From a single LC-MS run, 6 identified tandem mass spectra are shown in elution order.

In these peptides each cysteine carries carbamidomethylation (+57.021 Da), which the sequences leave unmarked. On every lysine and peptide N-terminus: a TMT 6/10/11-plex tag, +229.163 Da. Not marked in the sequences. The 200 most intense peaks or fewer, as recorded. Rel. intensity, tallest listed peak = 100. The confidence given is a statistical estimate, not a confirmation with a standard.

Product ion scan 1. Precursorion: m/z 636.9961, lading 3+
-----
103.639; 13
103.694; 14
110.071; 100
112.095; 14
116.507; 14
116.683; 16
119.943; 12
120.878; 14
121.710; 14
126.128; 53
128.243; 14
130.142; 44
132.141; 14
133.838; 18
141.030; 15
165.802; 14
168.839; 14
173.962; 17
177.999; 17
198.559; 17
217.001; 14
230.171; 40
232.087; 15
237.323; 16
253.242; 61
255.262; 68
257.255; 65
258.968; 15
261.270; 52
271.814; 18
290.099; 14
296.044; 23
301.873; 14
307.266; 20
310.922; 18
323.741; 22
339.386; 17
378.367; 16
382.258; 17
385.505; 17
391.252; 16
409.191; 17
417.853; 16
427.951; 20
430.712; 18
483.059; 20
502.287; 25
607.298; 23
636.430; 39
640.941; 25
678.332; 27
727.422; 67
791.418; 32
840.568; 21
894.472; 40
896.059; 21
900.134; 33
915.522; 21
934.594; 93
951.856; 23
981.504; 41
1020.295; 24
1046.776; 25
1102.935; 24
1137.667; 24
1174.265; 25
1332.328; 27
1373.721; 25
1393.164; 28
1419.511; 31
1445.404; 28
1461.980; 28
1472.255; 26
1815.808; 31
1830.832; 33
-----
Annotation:
110.071 → immonium H
126.128 → reporter
130.142 → reporter
230.171 → whole tag
607.298 → b3
678.332 → b4
727.422 → b5-64
791.418 → b5
894.472 → y6
981.504 → y7
Ranked matches:
- ETM(+15.99)ALHSSQTDSK: 0.90

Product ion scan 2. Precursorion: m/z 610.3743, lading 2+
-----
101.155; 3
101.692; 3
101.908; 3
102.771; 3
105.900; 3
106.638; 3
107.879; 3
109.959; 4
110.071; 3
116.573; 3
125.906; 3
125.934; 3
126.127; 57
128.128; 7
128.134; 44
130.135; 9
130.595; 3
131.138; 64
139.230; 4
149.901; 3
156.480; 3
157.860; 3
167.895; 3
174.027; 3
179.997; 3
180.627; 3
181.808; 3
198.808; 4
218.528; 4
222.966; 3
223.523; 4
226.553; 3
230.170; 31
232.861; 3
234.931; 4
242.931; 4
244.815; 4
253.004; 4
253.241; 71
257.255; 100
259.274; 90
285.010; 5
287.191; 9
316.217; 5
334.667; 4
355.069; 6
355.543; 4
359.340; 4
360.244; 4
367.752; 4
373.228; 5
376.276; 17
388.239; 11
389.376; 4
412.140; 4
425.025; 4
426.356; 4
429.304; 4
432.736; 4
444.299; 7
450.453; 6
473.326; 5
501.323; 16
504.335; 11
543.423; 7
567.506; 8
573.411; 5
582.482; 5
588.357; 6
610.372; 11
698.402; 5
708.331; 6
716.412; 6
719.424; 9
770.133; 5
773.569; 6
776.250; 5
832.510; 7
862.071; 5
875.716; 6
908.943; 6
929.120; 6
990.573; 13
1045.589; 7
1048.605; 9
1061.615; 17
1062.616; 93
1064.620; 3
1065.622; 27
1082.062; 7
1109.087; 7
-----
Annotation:
126.127 → reporter
128.128 → reporter
128.134 → reporter
130.135 → reporter
131.138 → reporter
230.170 → whole tag
287.191 → b1
360.244 → a2
376.276 → y1
388.239 → b2
473.326 → a3
501.323 → b3
504.335 → y2
588.357 → b4
610.372 → precursor^2
698.402 → b5-18
716.412 → b5
719.424 → y4
832.510 → y5
Ranked matches:
- GTISQQK: 0.90

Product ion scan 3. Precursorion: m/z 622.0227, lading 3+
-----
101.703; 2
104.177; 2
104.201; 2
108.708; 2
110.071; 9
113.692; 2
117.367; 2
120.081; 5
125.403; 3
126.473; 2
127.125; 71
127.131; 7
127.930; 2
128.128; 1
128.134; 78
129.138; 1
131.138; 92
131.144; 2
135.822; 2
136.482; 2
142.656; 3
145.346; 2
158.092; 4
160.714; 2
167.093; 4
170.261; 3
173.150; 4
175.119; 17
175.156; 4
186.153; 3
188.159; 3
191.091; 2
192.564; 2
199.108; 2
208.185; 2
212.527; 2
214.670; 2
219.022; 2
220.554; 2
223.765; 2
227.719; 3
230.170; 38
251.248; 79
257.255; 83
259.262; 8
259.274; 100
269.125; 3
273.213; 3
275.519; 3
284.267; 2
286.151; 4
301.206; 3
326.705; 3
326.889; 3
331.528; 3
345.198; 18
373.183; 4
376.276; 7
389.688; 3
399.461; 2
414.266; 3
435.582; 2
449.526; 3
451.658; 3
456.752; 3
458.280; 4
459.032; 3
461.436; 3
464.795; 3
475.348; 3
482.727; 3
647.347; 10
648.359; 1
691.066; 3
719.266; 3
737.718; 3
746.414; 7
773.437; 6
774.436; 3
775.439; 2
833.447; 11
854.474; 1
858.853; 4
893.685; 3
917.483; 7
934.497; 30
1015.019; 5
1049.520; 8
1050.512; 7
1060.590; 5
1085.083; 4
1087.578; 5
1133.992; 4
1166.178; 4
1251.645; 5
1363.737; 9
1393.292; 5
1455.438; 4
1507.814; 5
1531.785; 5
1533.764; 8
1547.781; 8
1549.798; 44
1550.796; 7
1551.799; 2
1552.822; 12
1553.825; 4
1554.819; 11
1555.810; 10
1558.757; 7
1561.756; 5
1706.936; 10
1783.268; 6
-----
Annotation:
127.125 → reporter
127.131 → reporter
128.128 → reporter
128.134 → reporter
129.138 → reporter
131.138 → reporter
131.144 → reporter
158.092 → y1-17
175.119 → y1
230.170 → whole tag
286.151 → y2-17
345.198 → b1
373.183 → y3-17
458.280 → b2
647.347 → y6
746.414 → y7
833.447 → y8
934.497 → y9
1049.520 → y10
Ranked matches:
- DIKDTSVGSLSQR: 0.99

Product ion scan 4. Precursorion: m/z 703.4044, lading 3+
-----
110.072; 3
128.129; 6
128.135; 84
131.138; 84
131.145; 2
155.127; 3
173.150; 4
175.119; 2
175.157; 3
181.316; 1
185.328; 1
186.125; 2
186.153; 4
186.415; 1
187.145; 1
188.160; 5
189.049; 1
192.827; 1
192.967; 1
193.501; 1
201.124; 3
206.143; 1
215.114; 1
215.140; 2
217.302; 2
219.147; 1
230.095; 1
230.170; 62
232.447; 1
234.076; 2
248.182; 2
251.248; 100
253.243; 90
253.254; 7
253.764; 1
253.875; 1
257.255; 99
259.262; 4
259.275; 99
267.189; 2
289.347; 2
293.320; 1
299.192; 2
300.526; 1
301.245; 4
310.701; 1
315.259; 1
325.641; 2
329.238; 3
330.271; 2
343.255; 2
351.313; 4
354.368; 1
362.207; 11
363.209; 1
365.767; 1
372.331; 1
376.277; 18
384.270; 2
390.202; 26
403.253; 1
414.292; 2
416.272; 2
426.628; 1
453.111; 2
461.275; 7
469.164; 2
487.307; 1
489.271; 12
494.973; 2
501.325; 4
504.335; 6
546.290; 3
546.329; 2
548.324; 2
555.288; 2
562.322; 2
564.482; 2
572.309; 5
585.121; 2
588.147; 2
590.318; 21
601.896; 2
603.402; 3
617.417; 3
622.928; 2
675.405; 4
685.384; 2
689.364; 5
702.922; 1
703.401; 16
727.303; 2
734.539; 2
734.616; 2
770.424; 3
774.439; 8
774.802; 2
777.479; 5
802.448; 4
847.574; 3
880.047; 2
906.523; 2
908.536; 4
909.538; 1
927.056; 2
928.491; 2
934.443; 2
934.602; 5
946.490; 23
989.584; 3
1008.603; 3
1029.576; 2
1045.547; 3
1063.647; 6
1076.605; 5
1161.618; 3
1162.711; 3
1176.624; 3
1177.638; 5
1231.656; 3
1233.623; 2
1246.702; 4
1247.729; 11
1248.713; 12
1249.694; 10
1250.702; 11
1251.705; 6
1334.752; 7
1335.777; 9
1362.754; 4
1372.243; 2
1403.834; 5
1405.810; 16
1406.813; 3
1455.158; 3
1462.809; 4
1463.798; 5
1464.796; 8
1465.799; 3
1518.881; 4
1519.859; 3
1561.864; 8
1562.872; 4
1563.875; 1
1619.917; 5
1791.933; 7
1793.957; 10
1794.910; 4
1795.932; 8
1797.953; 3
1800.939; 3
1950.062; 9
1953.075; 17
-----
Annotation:
128.129 → reporter
128.135 → reporter
131.138 → reporter
131.145 → reporter
230.170 → whole tag
362.207 → a1
363.209 → a1 M+1
376.277 → y1
390.202 → b1
461.275 → a2
489.271 → b2
562.322 → a3
572.309 → b3-18
590.318 → b3
685.384 → b4-18
703.401 → precursor^3
774.439 → b5
847.574 → y3
928.491 → b7-18
934.602 → y4
946.490 → b7
1045.547 → b8
1063.647 → y5
1162.711 → y6
1334.752 → y8
1405.810 → y9
1406.813 → y9 M+1
1518.881 → y10
1619.917 → y11
Ranked matches:
- CVTIAGDVESNKK: 0.99
Probably co-isolated: VSGSELVQK, 2+, precursor 702.93. Ions: b2 416.272, y2 504.335, y3 603.402, b5 689.364, b6 802.448, y7 989.584, b8 1029.576, y8 1076.605

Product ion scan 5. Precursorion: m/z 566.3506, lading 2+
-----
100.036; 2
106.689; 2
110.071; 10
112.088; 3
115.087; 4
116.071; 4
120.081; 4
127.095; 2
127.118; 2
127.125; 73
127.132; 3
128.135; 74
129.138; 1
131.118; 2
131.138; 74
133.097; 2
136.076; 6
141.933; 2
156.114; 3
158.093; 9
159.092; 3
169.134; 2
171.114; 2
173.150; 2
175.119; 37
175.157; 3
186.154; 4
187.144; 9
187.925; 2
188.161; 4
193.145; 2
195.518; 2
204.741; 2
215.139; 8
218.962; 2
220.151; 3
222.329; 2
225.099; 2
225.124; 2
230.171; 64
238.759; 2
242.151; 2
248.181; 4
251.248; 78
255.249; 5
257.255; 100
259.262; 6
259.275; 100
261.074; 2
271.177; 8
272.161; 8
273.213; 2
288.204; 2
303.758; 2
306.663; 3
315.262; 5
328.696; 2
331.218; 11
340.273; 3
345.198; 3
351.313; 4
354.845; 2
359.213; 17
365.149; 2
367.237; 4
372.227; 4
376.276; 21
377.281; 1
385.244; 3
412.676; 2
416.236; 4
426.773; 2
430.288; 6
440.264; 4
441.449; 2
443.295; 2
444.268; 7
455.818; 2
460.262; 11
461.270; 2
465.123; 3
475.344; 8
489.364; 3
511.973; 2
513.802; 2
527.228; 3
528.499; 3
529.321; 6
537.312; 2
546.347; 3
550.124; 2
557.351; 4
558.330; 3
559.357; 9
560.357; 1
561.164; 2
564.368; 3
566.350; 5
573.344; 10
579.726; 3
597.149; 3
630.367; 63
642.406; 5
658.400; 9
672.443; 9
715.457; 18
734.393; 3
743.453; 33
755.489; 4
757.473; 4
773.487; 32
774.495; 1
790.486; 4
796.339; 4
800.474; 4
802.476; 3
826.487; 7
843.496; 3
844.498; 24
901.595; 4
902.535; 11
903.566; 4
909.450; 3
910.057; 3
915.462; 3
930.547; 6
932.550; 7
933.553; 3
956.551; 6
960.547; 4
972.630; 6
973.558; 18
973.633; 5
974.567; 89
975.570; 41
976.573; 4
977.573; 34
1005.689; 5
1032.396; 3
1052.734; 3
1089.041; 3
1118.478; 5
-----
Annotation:
112.088 → immonium R-17
127.118 → reporter
127.125 → reporter
127.132 → reporter
128.135 → reporter
129.138 → reporter
131.138 → reporter
158.093 → y1-17
175.119 → y1
230.171 → whole tag
271.177 → y2-17
272.161 → int. TLG
288.204 → y2
331.218 → a1
359.213 → b1
372.227 → y3-17
385.244 → int. TLGL
460.262 → b2
557.351 → precursor-18^2
559.357 → y5
560.357 → y5 M+1
566.350 → precursor^2
573.344 → b3
630.367 → b4
672.443 → y6
715.457 → a5
743.453 → b5
773.487 → y7
774.495 → y7 M+1
826.487 → b6-18
844.498 → b6
Ranked matches:
- ETLGLTLR: 0.99

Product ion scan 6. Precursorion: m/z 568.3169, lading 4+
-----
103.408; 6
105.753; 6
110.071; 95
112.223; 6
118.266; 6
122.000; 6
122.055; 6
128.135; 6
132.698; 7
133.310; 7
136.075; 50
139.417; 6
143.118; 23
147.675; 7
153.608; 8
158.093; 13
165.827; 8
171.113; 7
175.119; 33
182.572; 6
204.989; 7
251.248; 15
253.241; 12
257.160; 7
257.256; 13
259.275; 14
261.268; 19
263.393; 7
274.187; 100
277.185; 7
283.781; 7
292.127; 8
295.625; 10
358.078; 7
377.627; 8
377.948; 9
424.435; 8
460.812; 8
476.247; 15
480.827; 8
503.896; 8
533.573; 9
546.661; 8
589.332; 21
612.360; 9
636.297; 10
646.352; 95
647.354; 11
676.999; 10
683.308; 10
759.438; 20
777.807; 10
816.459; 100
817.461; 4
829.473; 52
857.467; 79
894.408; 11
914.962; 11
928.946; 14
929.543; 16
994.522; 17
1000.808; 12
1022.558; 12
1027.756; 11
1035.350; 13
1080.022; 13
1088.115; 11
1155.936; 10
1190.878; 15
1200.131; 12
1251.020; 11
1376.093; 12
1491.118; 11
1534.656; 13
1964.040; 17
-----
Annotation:
110.071 → immonium H
128.135 → reporter
136.075 → immonium Y
143.118 → int. GI-28
158.093 → y1-17
171.113 → int. GI
175.119 → y1
257.160 → y2-17
274.187 → y2
476.247 → y4
589.332 → y5
646.352 → y6
647.354 → y6 M+1
759.438 → y7
816.459 → y8
817.461 → y8 M+1
829.473 → a6
857.467 → b6
929.543 → y9
994.522 → b7
Ranked matches:
- ARDDGIHIYAIGIGLSDVR: 0.99

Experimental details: The specimen is from Mytilus galloprovincialis. Sample conditions: run type: fraction series; material: gills; mixed conditions: control, solvent control (acetone) and TDCPP 10 µg/L at 7 and 28 days; extract: high pH reversed-phase peptide fraction; fraction: fraction 5. Proteins were subjected to digestion with trypsin. Note that the instrument was LTQ Orbitrap Elite.